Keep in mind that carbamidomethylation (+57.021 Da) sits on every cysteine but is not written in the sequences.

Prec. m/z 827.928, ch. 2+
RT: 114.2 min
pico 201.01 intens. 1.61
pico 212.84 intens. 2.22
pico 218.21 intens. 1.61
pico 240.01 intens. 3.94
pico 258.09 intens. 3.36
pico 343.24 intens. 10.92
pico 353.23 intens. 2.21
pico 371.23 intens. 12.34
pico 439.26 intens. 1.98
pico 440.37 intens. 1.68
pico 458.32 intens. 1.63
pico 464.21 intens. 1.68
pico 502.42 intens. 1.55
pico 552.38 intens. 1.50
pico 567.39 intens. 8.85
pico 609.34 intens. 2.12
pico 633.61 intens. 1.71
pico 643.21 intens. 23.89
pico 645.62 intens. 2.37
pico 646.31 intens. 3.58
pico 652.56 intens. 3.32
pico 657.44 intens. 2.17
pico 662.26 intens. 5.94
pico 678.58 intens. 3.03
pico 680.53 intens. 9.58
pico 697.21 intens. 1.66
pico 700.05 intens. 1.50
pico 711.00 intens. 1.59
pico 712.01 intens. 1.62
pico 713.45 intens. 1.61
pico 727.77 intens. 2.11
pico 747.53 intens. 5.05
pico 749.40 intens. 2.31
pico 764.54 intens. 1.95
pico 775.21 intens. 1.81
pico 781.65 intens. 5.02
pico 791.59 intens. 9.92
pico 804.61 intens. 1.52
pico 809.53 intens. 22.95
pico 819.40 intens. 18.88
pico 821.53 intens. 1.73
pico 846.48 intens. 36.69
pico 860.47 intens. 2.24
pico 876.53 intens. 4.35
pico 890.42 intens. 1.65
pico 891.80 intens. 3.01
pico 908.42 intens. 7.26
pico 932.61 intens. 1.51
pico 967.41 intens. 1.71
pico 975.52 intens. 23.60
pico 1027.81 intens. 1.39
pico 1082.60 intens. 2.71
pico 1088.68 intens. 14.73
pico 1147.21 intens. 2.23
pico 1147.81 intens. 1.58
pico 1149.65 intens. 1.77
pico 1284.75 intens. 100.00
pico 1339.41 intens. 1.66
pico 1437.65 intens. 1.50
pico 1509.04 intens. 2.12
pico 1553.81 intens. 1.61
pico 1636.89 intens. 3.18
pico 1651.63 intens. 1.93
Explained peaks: [(218.21, "y2 +AK"), (662.26, "y6"), (749.40, "y7 +S"), (846.48, "y8 +P"), (975.52, "y9 +E"), (1088.68, "y10 +L"), (1284.75, "y12 +PV"), (643.21, "y12^2"), (258.09, "b3 +LSG"), (371.23, "b4 +L"), (567.39, "b6 +PV"), (680.53, "b7 +L"), (809.53, "b8 +E"), (353.23, "b4-H2O"), (791.59, "b8-H2O"), (343.24, "a4"), (652.56, "a7"), (781.65, "a8")]
Ranked matches:
#1 LSGLPVLEPSSVEEAK (prob. 0.99)
Modified residues: none; Molecular formula: C73H123N17O26; Matched intensity: 72%; Bond coverage: 8 of 15; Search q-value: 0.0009; Protein match: Indolepyruvate oxidoreductase subunit IorA (iorA2, A0A975BQ53); Location: 135-150; Species: Desulfonema magnum; Residues whose order the peaks leave open: L1-G3, P5-V6, S11-E14, A15-K16

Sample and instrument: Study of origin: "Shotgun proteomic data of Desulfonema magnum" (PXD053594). The specimen is from Desulfonema magnum str. Montpellier. Conditions of this sample: material: cells; medium: 4-hydroxybenzoate; extract: whole-cell lysate, in-solution tryptic digest (shotgun). The proteins were cleaved with trypsin. The instrument was Bruker Daltonics amaZon series. MS2 resolution: low (0.5 m/z tolerance).